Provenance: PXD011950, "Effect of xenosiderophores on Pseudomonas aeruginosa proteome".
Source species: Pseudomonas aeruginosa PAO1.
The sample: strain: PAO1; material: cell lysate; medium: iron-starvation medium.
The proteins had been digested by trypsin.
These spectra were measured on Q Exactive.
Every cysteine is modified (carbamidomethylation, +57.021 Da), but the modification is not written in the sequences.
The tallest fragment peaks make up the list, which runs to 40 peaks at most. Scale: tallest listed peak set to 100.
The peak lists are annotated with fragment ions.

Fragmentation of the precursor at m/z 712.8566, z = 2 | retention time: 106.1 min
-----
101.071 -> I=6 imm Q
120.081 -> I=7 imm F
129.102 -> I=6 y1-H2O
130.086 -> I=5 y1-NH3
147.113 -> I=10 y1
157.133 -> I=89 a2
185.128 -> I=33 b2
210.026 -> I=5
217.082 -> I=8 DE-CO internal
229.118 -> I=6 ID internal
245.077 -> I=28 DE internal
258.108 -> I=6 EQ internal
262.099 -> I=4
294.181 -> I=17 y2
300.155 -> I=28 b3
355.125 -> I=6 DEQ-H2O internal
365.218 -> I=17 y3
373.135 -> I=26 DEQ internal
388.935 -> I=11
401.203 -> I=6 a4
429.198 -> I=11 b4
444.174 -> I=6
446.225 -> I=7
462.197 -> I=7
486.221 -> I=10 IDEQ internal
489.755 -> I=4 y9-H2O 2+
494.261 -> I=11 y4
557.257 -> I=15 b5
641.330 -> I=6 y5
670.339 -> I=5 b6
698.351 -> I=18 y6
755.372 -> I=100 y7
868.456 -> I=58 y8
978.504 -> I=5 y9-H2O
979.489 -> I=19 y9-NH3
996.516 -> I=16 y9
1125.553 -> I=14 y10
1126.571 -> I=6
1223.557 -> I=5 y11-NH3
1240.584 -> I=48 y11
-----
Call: AIDEQLGGFEAFK
Chance of being right: 0.99
Bond coverage: 11 of 12; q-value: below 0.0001; Organism: Pseudomonas aeruginosa; Measured neutral mass: 1423.699 Da; Order taken from the database: A1-I2